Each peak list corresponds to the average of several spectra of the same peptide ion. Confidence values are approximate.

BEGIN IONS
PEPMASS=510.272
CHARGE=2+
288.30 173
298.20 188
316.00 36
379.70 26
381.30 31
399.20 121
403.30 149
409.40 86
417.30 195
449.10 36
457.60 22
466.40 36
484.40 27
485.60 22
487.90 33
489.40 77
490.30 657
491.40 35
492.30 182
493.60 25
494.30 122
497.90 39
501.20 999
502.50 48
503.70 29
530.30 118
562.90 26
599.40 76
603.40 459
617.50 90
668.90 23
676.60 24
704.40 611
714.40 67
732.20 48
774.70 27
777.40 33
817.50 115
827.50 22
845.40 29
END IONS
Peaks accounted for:
y2 +LR: 288.30
y3 +D: 403.30
y4 +S: 490.30
y5 +L: 603.40
y6 +T: 704.40
y7 +L: 817.50
y7^2: 409.40
b4: 417.30
b5 +L: 530.30
b8 +SDL: 845.40
b3-H2O: 298.20
b4-H2O: 399.20
b6-H2O: 599.40
b7-H2O: 714.40
b8-H2O: 827.50
prec-H2O^2: 501.20
y4 iso1: 491.40
Sequence: DSLTLSDLR
Confidence in the match: 0.99
Elemental formula: C42H74N12O17
Calculated monoisotopic mass: 1018.5295 Da
Share of listed intensity explained: 79%
Organism: Schizosaccharomyces pombe

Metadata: The sample derives from Schizosaccharomyces pombe. Fragmentation used: CID. Fragments were measured at unit resolution, so match them within 0.5 m/z.